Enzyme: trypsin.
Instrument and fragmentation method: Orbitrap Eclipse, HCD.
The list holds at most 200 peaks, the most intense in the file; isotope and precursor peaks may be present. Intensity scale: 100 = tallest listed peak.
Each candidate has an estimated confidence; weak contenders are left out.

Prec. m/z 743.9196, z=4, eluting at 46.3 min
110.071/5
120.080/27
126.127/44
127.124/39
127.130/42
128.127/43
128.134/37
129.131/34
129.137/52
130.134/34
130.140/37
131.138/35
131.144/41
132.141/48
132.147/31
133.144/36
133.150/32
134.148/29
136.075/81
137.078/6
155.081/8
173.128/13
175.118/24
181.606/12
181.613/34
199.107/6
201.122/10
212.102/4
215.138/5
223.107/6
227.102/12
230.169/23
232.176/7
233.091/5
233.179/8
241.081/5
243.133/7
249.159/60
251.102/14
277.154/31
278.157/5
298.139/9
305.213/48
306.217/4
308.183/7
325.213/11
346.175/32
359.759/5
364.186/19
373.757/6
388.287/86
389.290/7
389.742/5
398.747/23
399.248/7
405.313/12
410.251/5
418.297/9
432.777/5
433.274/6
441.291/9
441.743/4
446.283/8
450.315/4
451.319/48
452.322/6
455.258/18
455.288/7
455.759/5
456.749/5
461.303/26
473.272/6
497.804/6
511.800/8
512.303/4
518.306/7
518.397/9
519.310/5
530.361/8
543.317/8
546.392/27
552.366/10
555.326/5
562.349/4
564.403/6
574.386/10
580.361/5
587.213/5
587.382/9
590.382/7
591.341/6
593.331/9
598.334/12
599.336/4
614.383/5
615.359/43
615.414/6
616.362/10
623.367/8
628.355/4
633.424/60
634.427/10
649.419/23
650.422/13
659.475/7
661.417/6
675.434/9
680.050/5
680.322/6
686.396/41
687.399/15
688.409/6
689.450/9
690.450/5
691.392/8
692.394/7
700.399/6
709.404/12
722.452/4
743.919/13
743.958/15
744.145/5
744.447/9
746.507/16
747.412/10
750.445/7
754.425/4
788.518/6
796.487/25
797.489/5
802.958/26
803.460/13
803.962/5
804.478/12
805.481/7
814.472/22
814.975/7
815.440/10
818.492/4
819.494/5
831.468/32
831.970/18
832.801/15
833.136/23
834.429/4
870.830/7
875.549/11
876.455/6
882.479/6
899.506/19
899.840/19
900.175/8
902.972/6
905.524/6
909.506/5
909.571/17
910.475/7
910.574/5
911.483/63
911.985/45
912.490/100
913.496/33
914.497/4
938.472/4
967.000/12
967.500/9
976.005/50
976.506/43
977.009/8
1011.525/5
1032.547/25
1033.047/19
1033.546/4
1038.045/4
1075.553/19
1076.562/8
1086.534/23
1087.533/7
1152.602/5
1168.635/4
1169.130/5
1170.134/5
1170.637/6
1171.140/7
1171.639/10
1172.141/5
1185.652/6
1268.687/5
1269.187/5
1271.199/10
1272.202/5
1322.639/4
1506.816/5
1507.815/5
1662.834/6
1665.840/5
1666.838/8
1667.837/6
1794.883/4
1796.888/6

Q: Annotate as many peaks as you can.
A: 175.118 y1 +R | 518.306 y4 +PFV | 615.359 y5 +P | 308.183 y5^2 | 686.396 y6 +A | 815.440 y7 +E | 912.490 y8 +P | 456.749 y8^2 | 1075.553 y9 +Y | 754.425 y10^2 +K(tmtpro) | 802.958 y11^2 +P | 831.468 y12^2 +G | 911.483 y13^2 +C(cam) | 976.005 y14^2 +E | 1032.547 y15^2 +I | 832.801 y16^3 +K(tmtpro) | 899.506 y18^3 +SL | 277.154 b2 +IY | 364.186 b3 +S | 909.571 b5 +LK(tmtpro) | 455.288 b5^2 | 598.334 y5-17 | 902.972 y13-17^2 | 967.000 y14-18^2 | 346.175 b3-18 | 446.283 b5-18^2 | 249.159 a2 | 743.919 precursor^4 | 155.081 int(GP) | 173.128 int(SL-28) | 199.107 int(PE-28) | 201.122 int(SL) | 215.138 int(IE-28) | 223.107 int(YS-28) | 227.102 int(PE) | 233.091 int(YS-18) | 243.133 int(IE) | 251.102 int(YS) | 298.139 int(PEA) | 518.397 int(LK(tmtpro)-28) | 530.361 int(PK(tmtpro)) | 546.392 int(LK(tmtpro)) | 587.382 int(GPK(tmtpro)) | 615.414 int(SLK(tmtpro)-18) | 633.424 int(SLK(tmtpro)) | 659.475 int(LK(tmtpro)I) | 675.434 int(K(tmtpro)IE) | 746.507 int(SLK(tmtpro)I) | 747.412 int(C(cam)GPK(tmtpro)) | 750.445 int(GPK(tmtpro)Y) | 788.518 int(LK(tmtpro)IE) | 796.487 int(YSLK(tmtpro)) | 120.080 Imm-F | 136.075 Imm-Y | 305.213 cleaved tag | 126.127 reporter | 127.124 reporter | 127.130 reporter | 128.127 reporter | 128.134 reporter | 129.131 reporter | 129.137 reporter | 130.134 reporter | 130.140 reporter | 131.138 reporter | 131.144 reporter | 132.141 reporter | 132.147 reporter | 133.144 reporter | 133.150 reporter | 134.148 reporter | 137.078 Imm-Y+i | 278.157 b2+i | 306.217 cleaved tag+i | 519.310 y4+i | 599.336 y5-17+i | 616.362 y5+i | 634.427 int(SLK(tmtpro))+i | 687.399 y6+i | 797.489 int(YSLK(tmtpro))+i | 803.460 y11^2+i | 803.962 y11^2+2i | 831.970 y12^2+i | 833.136 y16^3+i | 899.840 y18^3+i | 900.175 y18^3+2i | 910.574 b5+i | 911.985 y13^2+i | 913.496 y8+i | 914.497 y8+2i | 967.500 y14-18^2+i | 976.506 y14^2+i | 977.009 y14^2+2i | 1033.047 y15^2+i | 1033.546 y15^2+2i | 1076.562 y9+i

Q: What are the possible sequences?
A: IYSLK(tmtpro)IEC(cam)GPK(tmtpro)YPEAPPFVR (99%)

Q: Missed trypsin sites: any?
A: n = 2; after K5 and K11.

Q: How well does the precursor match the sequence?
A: The calculated value is m/z 743.9195, and the resulting error is +0.1 ppm.